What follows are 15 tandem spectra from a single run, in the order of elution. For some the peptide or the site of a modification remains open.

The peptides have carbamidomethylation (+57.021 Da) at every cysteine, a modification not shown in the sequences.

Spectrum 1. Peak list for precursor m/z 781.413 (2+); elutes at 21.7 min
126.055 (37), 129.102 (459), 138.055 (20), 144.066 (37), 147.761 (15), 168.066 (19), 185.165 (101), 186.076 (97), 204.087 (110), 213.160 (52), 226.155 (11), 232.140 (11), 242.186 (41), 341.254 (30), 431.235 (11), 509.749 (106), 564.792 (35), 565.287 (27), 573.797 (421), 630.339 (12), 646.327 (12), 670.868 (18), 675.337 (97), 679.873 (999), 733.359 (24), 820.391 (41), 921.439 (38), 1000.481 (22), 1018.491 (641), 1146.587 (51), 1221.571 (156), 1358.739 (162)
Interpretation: no reliable match

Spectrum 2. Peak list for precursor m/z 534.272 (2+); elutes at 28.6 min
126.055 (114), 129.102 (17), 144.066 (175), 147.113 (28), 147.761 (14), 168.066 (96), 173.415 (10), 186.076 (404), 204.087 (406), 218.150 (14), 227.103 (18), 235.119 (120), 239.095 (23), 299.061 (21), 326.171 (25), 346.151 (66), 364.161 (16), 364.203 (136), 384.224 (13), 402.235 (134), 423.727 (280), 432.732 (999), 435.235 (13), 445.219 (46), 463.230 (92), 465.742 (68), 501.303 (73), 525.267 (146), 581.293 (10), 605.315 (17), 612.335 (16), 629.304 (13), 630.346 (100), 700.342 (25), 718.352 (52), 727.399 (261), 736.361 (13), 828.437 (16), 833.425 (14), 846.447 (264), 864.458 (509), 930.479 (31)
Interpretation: HPEVPS[HexNAc]AK [less likely, 30%]
Ions assigned:
126.055 114 unknown
129.102 17 y1-H2O+
144.066 175 unknown
147.113 28 y1+
147.761 14 unknown
168.066 96 unknown
173.415 10 unknown
186.076 404 unknown
204.087 406 unknown
218.150 14 y2+
227.103 18 unknown
235.119 120 b2+
239.095 23 unknown
299.061 21 unknown
326.171 25 unknown
346.151 66 b3-H2O+
364.161 16 b3+
364.203 136 unknown
384.224 13 unknown
402.235 134 unknown
423.727 280 unknown
432.732 999 unknown
435.235 13 a4+
445.219 46 b4-H2O+
463.230 92 b4+
465.742 68 y7++
501.303 73 unknown
525.267 146 prec-H2O++
581.293 10 unknown
605.315 17 y4+
612.335 16 unknown
629.304 13 unknown
630.346 100 unknown
700.342 25 unknown
718.352 52 unknown
727.399 261 unknown
736.361 13 unknown
828.437 16 unknown
833.425 14 y6+
846.447 264 unknown
864.458 509 unknown
930.479 31 y7+

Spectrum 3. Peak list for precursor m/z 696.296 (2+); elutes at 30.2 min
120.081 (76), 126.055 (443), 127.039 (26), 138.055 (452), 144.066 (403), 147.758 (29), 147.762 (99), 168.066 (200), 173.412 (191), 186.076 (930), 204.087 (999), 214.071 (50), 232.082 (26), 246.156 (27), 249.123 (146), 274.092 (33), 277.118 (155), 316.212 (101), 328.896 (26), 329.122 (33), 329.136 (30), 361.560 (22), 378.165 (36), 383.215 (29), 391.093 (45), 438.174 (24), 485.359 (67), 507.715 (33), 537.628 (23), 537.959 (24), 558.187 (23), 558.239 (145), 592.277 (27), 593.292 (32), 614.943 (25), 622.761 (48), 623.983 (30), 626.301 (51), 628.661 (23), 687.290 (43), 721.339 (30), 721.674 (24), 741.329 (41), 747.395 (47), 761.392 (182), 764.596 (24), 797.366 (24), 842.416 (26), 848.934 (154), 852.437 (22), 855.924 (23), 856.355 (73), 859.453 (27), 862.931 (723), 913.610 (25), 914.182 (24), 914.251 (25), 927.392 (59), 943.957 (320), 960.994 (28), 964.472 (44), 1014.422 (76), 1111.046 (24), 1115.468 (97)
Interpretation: FETSADDNEHAR [almost certain, 99%]
Modifications: none; Matched intensity: 15%; Order not fixed by the main ion series: N8-E9, A11-R12
Ions assigned:
120.081 76 F immonium
126.055 443 unknown
127.039 26 unknown
138.055 452 unknown
144.066 403 unknown
147.758 29 unknown
147.762 99 unknown
168.066 200 unknown
173.412 191 unknown
186.076 930 unknown
204.087 999 unknown
214.071 50 unknown
232.082 26 unknown
246.156 27 y2+
249.123 146 a2+
274.092 33 unknown
277.118 155 b2+
316.212 101 unknown
328.896 26 unknown
329.122 33 unknown
329.136 30 unknown
361.560 22 unknown
378.165 36 b3+
383.215 29 y3+
391.093 45 unknown
438.174 24 unknown
485.359 67 unknown
507.715 33 y9++
537.628 23 unknown
537.959 24 unknown
558.187 23 unknown
558.239 145 y10++
592.277 27 unknown
593.292 32 unknown
614.943 25 unknown
622.761 48 y11++
623.983 30 unknown
626.301 51 y5+
628.661 23 unknown
687.290 43 prec-H2O++
721.339 30 unknown
721.674 24 unknown
741.329 41 y6+
747.395 47 unknown
761.392 182 unknown
764.596 24 unknown
797.366 24 unknown
842.416 26 unknown
848.934 154 unknown
852.437 22 unknown
855.924 23 unknown
856.355 73 y7+
859.453 27 unknown
862.931 723 unknown
913.610 25 unknown
914.182 24 unknown
914.251 25 unknown
927.392 59 y8+
943.957 320 unknown
960.994 28 unknown
964.472 44 unknown
1014.422 76 y9+
1111.046 24 unknown
1115.468 97 y10+

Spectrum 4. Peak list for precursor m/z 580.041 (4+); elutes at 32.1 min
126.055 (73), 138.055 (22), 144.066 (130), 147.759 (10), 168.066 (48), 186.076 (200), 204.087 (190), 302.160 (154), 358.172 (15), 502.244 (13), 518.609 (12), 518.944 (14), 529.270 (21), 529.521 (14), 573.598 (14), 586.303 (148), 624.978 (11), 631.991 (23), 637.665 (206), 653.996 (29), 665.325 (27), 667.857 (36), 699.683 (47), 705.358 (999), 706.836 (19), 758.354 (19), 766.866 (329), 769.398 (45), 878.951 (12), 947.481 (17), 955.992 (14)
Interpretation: unassigned

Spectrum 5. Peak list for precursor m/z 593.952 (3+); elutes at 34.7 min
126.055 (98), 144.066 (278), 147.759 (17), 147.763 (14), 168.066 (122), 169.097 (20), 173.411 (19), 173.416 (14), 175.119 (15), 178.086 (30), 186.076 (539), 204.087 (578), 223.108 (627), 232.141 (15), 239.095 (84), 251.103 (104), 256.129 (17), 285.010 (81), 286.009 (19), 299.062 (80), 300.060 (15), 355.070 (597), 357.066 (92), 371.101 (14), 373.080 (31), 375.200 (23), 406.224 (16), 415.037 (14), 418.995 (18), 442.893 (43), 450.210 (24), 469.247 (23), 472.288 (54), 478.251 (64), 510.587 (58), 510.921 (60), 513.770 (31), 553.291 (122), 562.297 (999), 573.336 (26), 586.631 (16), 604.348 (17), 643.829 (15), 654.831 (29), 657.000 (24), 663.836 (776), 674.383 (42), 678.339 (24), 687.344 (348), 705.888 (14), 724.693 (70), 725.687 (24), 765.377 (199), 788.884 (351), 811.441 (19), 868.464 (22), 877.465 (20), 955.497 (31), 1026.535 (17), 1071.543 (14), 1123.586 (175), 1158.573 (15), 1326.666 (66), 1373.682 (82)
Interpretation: not identified

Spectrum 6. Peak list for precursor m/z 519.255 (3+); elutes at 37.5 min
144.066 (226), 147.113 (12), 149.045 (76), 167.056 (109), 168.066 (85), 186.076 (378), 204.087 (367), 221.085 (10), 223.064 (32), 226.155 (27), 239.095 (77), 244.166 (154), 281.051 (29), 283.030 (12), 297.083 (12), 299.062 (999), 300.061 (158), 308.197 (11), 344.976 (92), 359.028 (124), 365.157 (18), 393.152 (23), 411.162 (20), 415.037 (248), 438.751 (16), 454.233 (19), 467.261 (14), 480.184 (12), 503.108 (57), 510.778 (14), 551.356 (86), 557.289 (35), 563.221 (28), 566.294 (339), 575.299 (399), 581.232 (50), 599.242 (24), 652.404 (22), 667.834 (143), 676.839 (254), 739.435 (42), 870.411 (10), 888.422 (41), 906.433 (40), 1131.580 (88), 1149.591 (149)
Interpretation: unassigned

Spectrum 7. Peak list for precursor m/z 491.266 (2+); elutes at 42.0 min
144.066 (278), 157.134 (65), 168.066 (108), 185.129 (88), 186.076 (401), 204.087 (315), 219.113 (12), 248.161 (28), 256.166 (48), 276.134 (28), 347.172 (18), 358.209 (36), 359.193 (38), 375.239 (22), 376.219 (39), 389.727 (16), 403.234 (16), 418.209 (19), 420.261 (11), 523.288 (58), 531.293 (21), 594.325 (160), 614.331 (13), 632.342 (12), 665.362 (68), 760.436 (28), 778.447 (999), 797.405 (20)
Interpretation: unidentified

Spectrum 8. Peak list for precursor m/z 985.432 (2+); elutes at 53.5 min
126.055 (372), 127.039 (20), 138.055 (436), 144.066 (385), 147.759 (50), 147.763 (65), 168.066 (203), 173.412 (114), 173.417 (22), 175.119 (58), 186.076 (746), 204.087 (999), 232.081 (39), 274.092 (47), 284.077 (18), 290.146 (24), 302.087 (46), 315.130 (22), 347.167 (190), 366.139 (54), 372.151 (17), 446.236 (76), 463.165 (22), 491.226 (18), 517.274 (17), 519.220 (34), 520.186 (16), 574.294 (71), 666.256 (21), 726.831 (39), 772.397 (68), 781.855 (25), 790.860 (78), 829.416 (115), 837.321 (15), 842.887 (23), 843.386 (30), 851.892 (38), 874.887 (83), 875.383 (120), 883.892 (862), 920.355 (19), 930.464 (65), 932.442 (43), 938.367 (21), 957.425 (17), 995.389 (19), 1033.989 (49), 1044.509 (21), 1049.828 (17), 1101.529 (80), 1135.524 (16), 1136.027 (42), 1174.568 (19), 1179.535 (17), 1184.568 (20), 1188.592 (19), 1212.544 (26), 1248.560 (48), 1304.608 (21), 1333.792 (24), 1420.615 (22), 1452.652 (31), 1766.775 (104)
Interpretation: GEQGFM[Oxidation]GN[HexNAc]TGPTGAVGDR [less likely, 25%]; GEQGFM[Oxidation]GNTGPT[HexNAc]GAVGDR [less likely, 10%]; GEQGFM[Oxidation]GNT[HexNAc]GPTGAVGDR [less likely, 10%]
Too few site-determining ions to place the modification firmly.
Ions assigned, taking the likeliest candidate:
126.055 372 unknown
127.039 20 unknown
138.055 436 unknown
144.066 385 unknown
147.759 50 unknown
147.763 65 unknown
168.066 203 unknown
173.412 114 unknown
173.417 22 unknown
175.119 58 y1+
186.076 746 unknown
204.087 999 unknown
232.081 39 unknown
274.092 47 unknown
284.077 18 unknown
290.146 24 y2+
302.087 46 unknown
315.130 22 b3+
347.167 190 y3+
366.139 54 unknown
372.151 17 b4+
446.236 76 y4+
463.165 22 unknown
491.226 18 a5+
517.274 17 y5+
519.220 34 b5+
520.186 16 unknown
574.294 71 y6+
666.256 21 b6+
726.831 39 unknown
772.397 68 y8+
781.855 25 unknown
790.860 78 y14-H2O++
829.416 115 y9+
837.321 15 unknown
842.887 23 unknown
843.386 30 unknown
851.892 38 unknown
874.887 83 unknown
875.383 120 unknown
883.892 862 y16-NH3++
920.355 19 unknown
930.464 65 y10+
932.442 43 unknown
938.367 21 unknown
957.425 17 unknown
995.389 19 unknown
1033.989 49 unknown
1044.509 21 unknown
1049.828 17 unknown
1101.529 80 unknown
1135.524 16 unknown
1136.027 42 unknown
1174.568 19 unknown
1179.535 17 unknown
1184.568 20 unknown
1188.592 19 unknown
1212.544 26 unknown
1248.560 48 unknown
1304.608 21 y12+
1333.792 24 unknown
1420.615 22 unknown
1452.652 31 unknown
1766.775 104 y16-NH3+

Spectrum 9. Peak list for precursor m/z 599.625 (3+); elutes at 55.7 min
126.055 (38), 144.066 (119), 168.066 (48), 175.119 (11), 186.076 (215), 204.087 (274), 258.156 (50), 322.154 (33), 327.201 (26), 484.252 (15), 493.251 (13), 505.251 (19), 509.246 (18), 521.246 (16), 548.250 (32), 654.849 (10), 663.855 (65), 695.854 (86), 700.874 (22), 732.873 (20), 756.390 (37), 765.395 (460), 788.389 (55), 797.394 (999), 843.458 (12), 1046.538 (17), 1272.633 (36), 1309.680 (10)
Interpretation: ERT[HexNAc]ET[HexNAc]LIPEM[Oxidation]R [less likely, 30%]
Ions assigned:
126.055 38 unknown
144.066 119 unknown
168.066 48 unknown
175.119 11 y1+
186.076 215 unknown
204.087 274 unknown
258.156 50 a2+
322.154 33 y2+
327.201 26 unknown
484.252 15 y4-CH4SO+
493.251 13 unknown
505.251 19 unknown
509.246 18 unknown
521.246 16 unknown
548.250 32 y4+
654.849 10 unknown
663.855 65 unknown
695.854 86 unknown
700.874 22 unknown
732.873 20 unknown
756.390 37 unknown
765.395 460 unknown
788.389 55 unknown
797.394 999 unknown
843.458 12 unknown
1046.538 17 unknown
1272.633 36 unknown
1309.680 10 unknown

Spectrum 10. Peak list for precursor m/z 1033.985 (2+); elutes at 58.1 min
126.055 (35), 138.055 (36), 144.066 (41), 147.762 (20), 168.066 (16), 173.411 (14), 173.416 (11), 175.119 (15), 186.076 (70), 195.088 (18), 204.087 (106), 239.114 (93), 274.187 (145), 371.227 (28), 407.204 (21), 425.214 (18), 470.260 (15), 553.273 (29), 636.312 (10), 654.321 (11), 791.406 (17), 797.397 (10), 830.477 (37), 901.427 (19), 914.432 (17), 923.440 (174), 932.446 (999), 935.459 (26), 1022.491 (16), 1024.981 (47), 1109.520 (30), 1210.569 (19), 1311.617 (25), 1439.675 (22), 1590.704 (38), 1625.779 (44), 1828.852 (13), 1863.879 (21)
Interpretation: HTSVQTT[HexNAc]SSGSGPFTDVR [more likely than not, 75%]; HTSVQT[HexNAc]TSSGSGPFTDVR [less likely, 10%]
Too few site-determining ions to place the modification firmly.
Ions assigned, taking the likeliest candidate:
126.055 35 unknown
138.055 36 unknown
144.066 41 unknown
147.762 20 unknown
168.066 16 unknown
173.411 14 unknown
173.416 11 unknown
175.119 15 y1+
186.076 70 unknown
195.088 18 unknown
204.087 106 unknown
239.114 93 b2+
274.187 145 y2+
371.227 28 unknown
407.204 21 b4-H2O+
425.214 18 b4+
470.260 15 unknown
553.273 29 b5+
636.312 10 b6-H2O+
654.321 11 b6+
791.406 17 y7+
797.397 10 unknown
830.477 37 unknown
901.427 19 unknown
914.432 17 unknown
923.440 174 unknown
932.446 999 unknown
935.459 26 y9+
1022.491 16 y10+
1024.981 47 prec-H2O++
1109.520 30 y11+
1210.569 19 unknown
1311.617 25 unknown
1439.675 22 unknown
1590.704 38 unknown
1625.779 44 unknown
1828.852 13 y16+
1863.879 21 unknown

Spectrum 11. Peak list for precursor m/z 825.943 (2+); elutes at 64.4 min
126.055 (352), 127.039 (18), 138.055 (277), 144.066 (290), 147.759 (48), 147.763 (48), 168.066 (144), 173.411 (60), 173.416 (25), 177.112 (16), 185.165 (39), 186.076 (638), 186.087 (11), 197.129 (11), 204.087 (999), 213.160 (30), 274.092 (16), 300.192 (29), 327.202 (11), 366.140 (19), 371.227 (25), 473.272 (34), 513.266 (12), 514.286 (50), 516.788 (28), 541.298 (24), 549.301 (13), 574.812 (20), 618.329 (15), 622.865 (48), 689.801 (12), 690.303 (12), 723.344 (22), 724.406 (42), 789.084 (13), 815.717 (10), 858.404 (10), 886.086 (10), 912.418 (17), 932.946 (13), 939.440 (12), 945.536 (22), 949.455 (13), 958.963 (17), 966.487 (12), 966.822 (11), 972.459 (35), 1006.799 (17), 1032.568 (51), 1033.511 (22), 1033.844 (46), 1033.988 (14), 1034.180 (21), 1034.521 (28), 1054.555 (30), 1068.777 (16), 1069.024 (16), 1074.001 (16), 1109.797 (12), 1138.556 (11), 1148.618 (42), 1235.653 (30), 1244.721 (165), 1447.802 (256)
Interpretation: none found

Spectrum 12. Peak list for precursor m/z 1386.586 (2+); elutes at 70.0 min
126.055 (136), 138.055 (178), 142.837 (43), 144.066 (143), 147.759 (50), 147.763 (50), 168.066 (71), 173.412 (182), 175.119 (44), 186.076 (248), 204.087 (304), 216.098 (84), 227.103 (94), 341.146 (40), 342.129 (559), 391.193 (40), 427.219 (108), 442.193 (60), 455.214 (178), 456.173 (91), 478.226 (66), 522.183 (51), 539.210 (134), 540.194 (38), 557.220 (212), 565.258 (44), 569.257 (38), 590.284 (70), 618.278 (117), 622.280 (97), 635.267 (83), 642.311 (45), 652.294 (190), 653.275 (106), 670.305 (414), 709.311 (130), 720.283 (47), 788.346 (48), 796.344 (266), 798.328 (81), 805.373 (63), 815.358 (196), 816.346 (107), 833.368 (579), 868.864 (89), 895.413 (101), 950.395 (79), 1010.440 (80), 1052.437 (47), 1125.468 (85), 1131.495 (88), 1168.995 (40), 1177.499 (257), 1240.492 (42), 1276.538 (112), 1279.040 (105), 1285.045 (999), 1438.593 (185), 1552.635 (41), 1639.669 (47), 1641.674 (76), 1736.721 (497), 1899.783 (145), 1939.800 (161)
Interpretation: no peptide assigned

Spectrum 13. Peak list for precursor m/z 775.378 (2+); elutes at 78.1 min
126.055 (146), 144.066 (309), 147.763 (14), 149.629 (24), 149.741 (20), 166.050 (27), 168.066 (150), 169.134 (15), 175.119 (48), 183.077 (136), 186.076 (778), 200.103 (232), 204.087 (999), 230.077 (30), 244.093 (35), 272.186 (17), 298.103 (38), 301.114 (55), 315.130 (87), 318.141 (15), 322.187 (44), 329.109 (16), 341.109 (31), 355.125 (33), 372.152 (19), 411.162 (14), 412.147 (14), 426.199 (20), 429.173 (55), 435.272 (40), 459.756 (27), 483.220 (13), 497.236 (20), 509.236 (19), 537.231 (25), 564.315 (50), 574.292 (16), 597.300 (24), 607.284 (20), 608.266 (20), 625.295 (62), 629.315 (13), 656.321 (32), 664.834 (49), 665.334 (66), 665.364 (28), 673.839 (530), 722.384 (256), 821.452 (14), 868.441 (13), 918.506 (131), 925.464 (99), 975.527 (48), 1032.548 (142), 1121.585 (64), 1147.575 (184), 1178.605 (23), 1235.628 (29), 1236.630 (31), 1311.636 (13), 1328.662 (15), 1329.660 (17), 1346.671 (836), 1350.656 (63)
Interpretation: AQDGGPVGT[HexNAc]ELFR [highly likely, 85%]
Modifications: an N-acetylhexosamine on T9; Matched intensity: 19%; Order not fixed by the main ion series: A1-Q2, P6-V7
Ions assigned:
126.055 146 unknown
144.066 309 unknown
147.763 14 unknown
149.629 24 unknown
149.741 20 unknown
166.050 27 unknown
168.066 150 unknown
169.134 15 unknown
175.119 48 y1+
183.077 136 b2-NH3+
186.076 778 unknown
200.103 232 b2+
204.087 999 unknown
230.077 30 unknown
244.093 35 unknown
272.186 17 unknown
298.103 38 b3-NH3+
301.114 55 unknown
315.130 87 b3+
318.141 15 unknown
322.187 44 y2+
329.109 16 unknown
341.109 31 unknown
355.125 33 b4-NH3+
372.152 19 b4+
411.162 14 b5-H2O+
412.147 14 b5-NH3+
426.199 20 unknown
429.173 55 b5+
435.272 40 y3+
459.756 27 unknown
483.220 13 unknown
497.236 20 unknown
509.236 19 unknown
537.231 25 unknown
564.315 50 y4+
574.292 16 unknown
597.300 24 a7+
607.284 20 b7-H2O+
608.266 20 b7-NH3+
625.295 62 b7+
629.315 13 unknown
656.321 32 unknown
664.834 49 unknown
665.334 66 unknown
665.364 28 unknown
673.839 530 unknown
722.384 256 unknown
821.452 14 unknown
868.441 13 y5+
918.506 131 unknown
925.464 99 y6+
975.527 48 unknown
1032.548 142 unknown
1121.585 64 y8+
1147.575 184 unknown
1178.605 23 y9+
1235.628 29 y10+
1236.630 31 y10+ iso1
1311.636 13 unknown
1328.662 15 unknown
1329.660 17 unknown
1346.671 836 unknown
1350.656 63 y11+

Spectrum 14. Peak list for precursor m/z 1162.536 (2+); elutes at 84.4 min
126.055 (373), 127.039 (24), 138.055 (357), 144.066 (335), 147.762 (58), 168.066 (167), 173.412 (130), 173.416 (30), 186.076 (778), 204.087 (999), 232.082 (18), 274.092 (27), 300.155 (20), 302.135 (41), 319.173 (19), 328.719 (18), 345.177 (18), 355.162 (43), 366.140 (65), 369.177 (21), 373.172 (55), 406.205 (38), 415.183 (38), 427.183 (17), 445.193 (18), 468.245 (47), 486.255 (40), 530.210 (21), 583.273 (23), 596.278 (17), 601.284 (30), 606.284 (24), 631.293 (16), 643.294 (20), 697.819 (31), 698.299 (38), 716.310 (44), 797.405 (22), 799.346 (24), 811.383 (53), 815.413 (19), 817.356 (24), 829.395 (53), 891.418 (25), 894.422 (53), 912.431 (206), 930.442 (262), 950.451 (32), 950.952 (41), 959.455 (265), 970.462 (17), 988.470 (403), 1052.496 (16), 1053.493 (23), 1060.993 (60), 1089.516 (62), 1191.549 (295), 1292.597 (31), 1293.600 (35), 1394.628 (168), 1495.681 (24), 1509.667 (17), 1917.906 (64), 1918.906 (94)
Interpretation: SVDALDDLTPPS[HexNAc]T[HexNAc]AESGSR [about even, 40%]
Ions assigned:
126.055 373 unknown
127.039 24 unknown
138.055 357 unknown
144.066 335 unknown
147.762 58 unknown
168.066 167 unknown
173.412 130 unknown
173.416 30 unknown
186.076 778 unknown
204.087 999 unknown
232.082 18 unknown
274.092 27 unknown
300.155 20 unknown
302.135 41 b3+
319.173 19 y3+
328.719 18 unknown
345.177 18 a4+
355.162 43 b4-H2O+
366.140 65 unknown
369.177 21 unknown
373.172 55 b4+
406.205 38 y4+
415.183 38 unknown
427.183 17 unknown
445.193 18 unknown
468.245 47 b5-H2O+
486.255 40 b5+
530.210 21 unknown
583.273 23 b6-H2O+
596.278 17 unknown
601.284 30 b6+
606.284 24 y6+
631.293 16 unknown
643.294 20 unknown
697.819 31 y10++
698.299 38 b7-H2O+
716.310 44 b7+
797.405 22 unknown
799.346 24 unknown
811.383 53 b8-H2O+
815.413 19 unknown
817.356 24 unknown
829.395 53 b8+
891.418 25 unknown
894.422 53 unknown
912.431 206 b9-H2O+
930.442 262 b9+
950.451 32 unknown
950.952 41 unknown
959.455 265 unknown
970.462 17 unknown
988.470 403 unknown
1052.496 16 unknown
1053.493 23 unknown
1060.993 60 unknown
1089.516 62 unknown
1191.549 295 unknown
1292.597 31 unknown
1293.600 35 unknown
1394.628 168 y10+
1495.681 24 y11+
1509.667 17 unknown
1917.906 64 unknown
1918.906 94 unknown

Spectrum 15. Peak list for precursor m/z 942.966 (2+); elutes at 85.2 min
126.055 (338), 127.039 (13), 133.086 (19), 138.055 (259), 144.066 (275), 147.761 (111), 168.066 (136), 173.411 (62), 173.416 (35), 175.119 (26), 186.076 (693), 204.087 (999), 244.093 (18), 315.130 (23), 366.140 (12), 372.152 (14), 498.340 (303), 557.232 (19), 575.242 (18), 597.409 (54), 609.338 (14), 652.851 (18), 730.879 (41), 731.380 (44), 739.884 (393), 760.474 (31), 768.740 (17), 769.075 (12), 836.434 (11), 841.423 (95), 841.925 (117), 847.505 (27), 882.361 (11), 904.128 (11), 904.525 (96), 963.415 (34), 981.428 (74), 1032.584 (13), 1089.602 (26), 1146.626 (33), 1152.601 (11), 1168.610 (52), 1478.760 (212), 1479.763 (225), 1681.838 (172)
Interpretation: S[HexNAc]S[HexNAc]SAGGQGSYVPLLR [less likely, 30%]; SS[HexNAc]S[HexNAc]AGGQGSYVPLLR [less likely, 5%]
Too few site-determining ions to place the modification firmly.
Ions assigned, taking the likeliest candidate:
126.055 338 unknown
127.039 13 unknown
133.086 19 unknown
138.055 259 unknown
144.066 275 unknown
147.761 111 unknown
168.066 136 unknown
173.411 62 unknown
173.416 35 unknown
175.119 26 y1+
186.076 693 unknown
204.087 999 unknown
244.093 18 unknown
315.130 23 unknown
366.140 12 unknown
372.152 14 unknown
498.340 303 y4+
557.232 19 unknown
575.242 18 unknown
597.409 54 y5+
609.338 14 y12++
652.851 18 y13++
730.879 41 unknown
731.380 44 unknown
739.884 393 unknown
760.474 31 y6+
768.740 17 unknown
769.075 12 unknown
836.434 11 unknown
841.423 95 unknown
841.925 117 unknown
847.505 27 y7+
882.361 11 unknown
904.128 11 unknown
904.525 96 y8+
963.415 34 unknown
981.428 74 unknown
1032.584 13 y9+
1089.602 26 y10+
1146.626 33 y11+
1152.601 11 unknown
1168.610 52 unknown
1478.760 212 unknown
1479.763 225 unknown
1681.838 172 unknown

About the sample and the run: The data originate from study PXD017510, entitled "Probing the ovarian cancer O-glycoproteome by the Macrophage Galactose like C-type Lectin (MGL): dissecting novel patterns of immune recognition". organism=Homo sapiens. Cell lysate or neuraminidase-treated conditioned medium digested with trypsin, C18 cleanup, neuraminidase, VVA lectin weak affinity chromatography enrichment of Tn glycopeptides, StageTip desalting; nanoLC Orbitrap Fusion with top-5 HCD and ETD fragmentation. Conditions of this sample: strain: OVCAR-3; material: secretome (conditioned culture medium); genotype: COSMC knockout (SimpleCell); medium: RPMI 1640 with 10% fetal calf serum; health: ovarian cancer; extract: VVA lectin weak affinity chromatography Tn-glycopeptide enrichment. Proteins were proteolysed with trypsin. Spectra from Orbitrap Fusion, fragmentation method HCD.